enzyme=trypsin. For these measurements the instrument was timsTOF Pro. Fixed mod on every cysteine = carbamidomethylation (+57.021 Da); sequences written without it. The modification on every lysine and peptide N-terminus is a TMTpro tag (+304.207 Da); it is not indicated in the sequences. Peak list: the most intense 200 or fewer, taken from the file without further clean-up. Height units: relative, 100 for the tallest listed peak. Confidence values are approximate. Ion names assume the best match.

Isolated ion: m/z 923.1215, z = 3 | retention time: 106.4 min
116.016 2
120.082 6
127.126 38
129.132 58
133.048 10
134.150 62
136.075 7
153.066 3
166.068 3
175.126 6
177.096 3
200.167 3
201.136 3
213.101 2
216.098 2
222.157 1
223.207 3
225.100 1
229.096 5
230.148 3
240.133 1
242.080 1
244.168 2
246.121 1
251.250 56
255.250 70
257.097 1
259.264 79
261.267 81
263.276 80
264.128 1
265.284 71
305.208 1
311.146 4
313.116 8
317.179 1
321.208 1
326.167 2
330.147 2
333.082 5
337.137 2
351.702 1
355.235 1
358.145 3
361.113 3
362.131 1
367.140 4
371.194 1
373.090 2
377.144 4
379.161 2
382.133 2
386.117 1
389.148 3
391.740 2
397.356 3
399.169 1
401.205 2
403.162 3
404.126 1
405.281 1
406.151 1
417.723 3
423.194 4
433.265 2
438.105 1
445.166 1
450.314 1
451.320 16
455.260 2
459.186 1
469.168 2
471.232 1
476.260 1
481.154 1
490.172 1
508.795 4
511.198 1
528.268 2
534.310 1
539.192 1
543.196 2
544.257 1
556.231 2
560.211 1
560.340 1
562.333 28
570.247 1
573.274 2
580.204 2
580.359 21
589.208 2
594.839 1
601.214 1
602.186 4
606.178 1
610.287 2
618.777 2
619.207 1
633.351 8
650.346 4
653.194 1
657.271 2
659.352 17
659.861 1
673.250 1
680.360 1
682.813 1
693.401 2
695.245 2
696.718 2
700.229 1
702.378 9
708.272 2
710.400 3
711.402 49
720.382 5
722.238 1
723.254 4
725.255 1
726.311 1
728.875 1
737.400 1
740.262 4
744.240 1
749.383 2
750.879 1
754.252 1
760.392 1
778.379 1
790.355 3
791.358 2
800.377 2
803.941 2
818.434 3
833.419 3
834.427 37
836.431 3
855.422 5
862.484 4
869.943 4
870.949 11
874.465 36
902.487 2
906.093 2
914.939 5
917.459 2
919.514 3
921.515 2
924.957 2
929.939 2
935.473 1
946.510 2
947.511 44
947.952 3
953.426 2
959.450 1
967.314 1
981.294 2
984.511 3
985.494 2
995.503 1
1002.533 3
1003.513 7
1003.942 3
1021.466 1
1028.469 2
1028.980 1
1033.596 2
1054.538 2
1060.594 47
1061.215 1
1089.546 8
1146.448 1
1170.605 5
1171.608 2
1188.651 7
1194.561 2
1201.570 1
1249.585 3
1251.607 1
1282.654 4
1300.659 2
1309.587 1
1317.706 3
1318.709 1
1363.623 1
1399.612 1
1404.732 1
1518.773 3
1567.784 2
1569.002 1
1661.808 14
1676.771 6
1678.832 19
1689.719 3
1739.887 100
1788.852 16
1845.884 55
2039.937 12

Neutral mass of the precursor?
The m/z less the proton mass (1.00728), all multiplied by 3, is 2766.343 Da.

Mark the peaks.
451.320 = y1 +K, 580.359 = y2 +E, 711.402 = y3 +M, 874.465 = y4 +Y, 1002.533 = y5 +Q, 1089.546 = y6 +S, 1249.585 = y7 +C, 1363.623 = y8 +N, 790.355 = y10 2+ +ES, 633.351 = b3 +QEA, 720.382 = b4 +S, 834.427 = b5 +N, 947.511 = b6 +L, 1060.594 = b7 +L, 1188.651 = b8 +Q, 1317.706 = b9 +E, 1404.732 = b10 +S, 1518.773 = b11 +N, 984.511 = y5-H2O, 985.494 = y5-NH3, 702.378 = b4-H2O, 1300.659 = b9-NH3, 2039.937 = b15-NH3, 405.281 = a1, 919.514 = a6, 355.235 = int. LLQ, 371.194 = int. LQE, 379.161 = int. SQY, 459.186 = int. QESN, 490.172 = int. NCSQ, 539.192 = int. CSQY, 136.075 = Imm-Y, 127.126 = reporter ion, 129.132 = reporter ion, 134.150 = reporter ion, 1318.709 = b9 isotope

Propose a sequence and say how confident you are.
QEASNLLQESNCSQYMEK, probability 99%